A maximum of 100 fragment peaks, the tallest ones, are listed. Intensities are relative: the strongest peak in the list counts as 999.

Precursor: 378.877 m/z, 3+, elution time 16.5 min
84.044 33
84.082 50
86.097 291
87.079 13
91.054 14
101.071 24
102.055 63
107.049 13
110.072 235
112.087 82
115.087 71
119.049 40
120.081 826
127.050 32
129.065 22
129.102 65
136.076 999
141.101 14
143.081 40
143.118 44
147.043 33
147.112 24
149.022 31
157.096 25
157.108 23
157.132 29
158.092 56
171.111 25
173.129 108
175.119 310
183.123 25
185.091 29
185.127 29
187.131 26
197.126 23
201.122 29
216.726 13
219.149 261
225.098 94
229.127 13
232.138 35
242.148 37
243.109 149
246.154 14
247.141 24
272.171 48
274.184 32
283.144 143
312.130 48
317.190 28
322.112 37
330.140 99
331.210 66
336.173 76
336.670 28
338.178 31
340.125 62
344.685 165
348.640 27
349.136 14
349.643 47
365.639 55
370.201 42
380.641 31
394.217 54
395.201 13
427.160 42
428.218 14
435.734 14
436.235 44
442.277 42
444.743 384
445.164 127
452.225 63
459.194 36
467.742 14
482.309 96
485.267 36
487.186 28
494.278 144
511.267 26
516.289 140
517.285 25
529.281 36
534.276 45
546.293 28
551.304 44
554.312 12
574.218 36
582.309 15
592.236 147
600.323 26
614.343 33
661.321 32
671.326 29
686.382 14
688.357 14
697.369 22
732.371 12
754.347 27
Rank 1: FVTVHGYRR [0.99]
Modified residues: none
Chemical formula: C52H79N17O12
Theoretical neutral mass: 1133.6094 Da
Explained intensity: 54%
Backbone bonds with an ion: 6 of 8
Protein: Hydrolase (FRAAL6021, Q0RD29)
Organism: Frankia alni
Neutral mass: 1133.609 Da
Ion assignments:
- 110.07: immonium H
- 112.09: immonium R-NH3
- 120.08: immonium F
- 136.08: immonium Y
- 157.11: y1-H2O
- 158.09: y1-NH3
- 173.13: int VT-CO
- 175.12: y1
- 201.12: int VT
- 219.15: a2
- 247.14: b2
- 336.17: y5-NH3 2+
- 338.18: int TVH
- 344.69: y5 2+
- 394.22: y6 2+
- 395.20: int TVHG
- 435.73: y7-H2O 2+
- 436.24: y7-NH3 2+
- 444.74: y7 2+
- 485.27: y8-H2O 2+
- 494.28: y3
- 534.28: y4-NH3
- 551.30: y4
- 671.33: y5-NH3
- 688.36: y5

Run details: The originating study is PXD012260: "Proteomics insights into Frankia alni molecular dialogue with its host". The sample was obtained from Frankia alni ACN14a. Recorded for this sample: strain: ACN14a. The peptides come from proteins digested with trypsin. MS/MS acquired on Q Exactive.